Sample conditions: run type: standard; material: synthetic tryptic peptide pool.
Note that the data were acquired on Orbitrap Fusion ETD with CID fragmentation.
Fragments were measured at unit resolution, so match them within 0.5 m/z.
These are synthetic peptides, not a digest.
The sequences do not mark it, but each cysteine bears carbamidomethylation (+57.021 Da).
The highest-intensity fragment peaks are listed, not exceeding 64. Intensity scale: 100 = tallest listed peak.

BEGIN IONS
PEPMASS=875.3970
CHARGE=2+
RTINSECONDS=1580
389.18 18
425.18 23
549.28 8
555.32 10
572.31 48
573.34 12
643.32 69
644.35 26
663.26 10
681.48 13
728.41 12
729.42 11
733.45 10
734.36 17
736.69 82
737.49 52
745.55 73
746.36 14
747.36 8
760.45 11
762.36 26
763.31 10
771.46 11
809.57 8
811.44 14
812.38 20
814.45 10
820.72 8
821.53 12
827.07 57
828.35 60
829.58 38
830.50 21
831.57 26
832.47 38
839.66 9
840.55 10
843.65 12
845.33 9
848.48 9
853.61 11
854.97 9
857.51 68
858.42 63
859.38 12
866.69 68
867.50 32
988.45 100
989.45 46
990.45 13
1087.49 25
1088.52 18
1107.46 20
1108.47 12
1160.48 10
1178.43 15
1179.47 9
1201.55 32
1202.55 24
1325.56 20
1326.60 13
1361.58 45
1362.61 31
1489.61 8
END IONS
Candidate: PYQCNVCGKAFSYR
ID confidence: very high
Competing matches: none in contention
Modified residues: only the fixed ones | Molecular formula: C76H112N22O22S2 | Precursor error: +1.8 ppm | Cleavages seen: 11 of 13 | Residues whose order the peaks leave open: S12-R14
Peak annotations: y3 425.18 | y4 572.31 | y5 643.32 | y6 771.46 | y7 828.35 | y8 988.45 | y9 1087.49 | y10 1201.55 | y11 1361.58 | y11^2+ 681.48 | y12 1489.61 | y12^2+ 745.55 | y13^2+ 827.07 | b3 389.18 | b4 549.28 | b5 663.26 | b6 762.36 | b9 1107.46 | b10 1178.43 | b11 1325.56 | y4-17 555.32 | b10-18 1160.48 | a6 734.36 | p-18^2+ 866.69 | y4 13C 573.34 | y5 13C 644.35 | b6 13C 763.31 | y8 13C 989.45 | y9 13C 1088.52 | b9 13C 1108.47 | b10 13C 1179.47 | y10 13C 1202.55 | b11 13C 1326.60 | y11 13C 1362.61